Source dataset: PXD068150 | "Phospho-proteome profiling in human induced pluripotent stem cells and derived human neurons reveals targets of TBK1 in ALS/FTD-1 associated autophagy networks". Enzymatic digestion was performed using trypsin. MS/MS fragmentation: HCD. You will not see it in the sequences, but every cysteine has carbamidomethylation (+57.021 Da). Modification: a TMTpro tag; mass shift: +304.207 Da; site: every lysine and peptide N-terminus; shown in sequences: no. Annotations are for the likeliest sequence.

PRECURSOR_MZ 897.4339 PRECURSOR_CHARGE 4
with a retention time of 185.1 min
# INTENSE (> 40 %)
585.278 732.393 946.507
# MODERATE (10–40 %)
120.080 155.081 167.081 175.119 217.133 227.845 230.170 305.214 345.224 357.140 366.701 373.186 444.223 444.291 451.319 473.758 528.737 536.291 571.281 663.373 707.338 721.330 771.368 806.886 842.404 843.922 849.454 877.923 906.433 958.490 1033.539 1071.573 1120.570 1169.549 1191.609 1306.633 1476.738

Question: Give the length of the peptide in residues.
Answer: Residue count: 32.

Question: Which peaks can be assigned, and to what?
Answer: 175.119 y(1) +R, 345.224 y(3) +GL, 444.291 y(4) +V, 849.454 y(8), 946.507 y(9) +P, 473.758 y(9)(2+), 1033.539 y(10) +S, 1120.570 y(11) +S, 1191.609 y(12) +A, 1306.633 y(13) +D, 1476.738 y(15) +GL, 663.373 b(3) +RSD, 528.737 b(6)(2+) +S[Phospho]PE, 1169.549 b(7) +I, 585.278 b(7)(2+), 707.338 b(9)(2+) +PF, 771.368 b(10)(2+) +Q, 806.886 b(11)(2+) +A, 842.404 b(12)(2+) +A, 877.923 b(13)(2+) +A, 906.433 b(14)(2+) +G, 732.393 b(4)-98, 366.701 b(4)-98(2+), 958.490 b(6)-98, 1071.573 b(7)-98, 536.291 b(7)-98(2+), 155.081 int(GP), 357.140 int(GPSD), 373.186 int(PFQ), 444.223 int(PFQA), 120.080 imm F, 305.214 intact tag

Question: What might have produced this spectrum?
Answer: RSDS[Phospho]PEIPFQAAAGPSDGLDASSPGNSFVGLR
Confidence in the match: 98%

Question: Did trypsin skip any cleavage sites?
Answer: The count is 1, after R1.

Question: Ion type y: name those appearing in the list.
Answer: y1, y3, y4, y8, y9, y10, y11, y12, y13 and y15.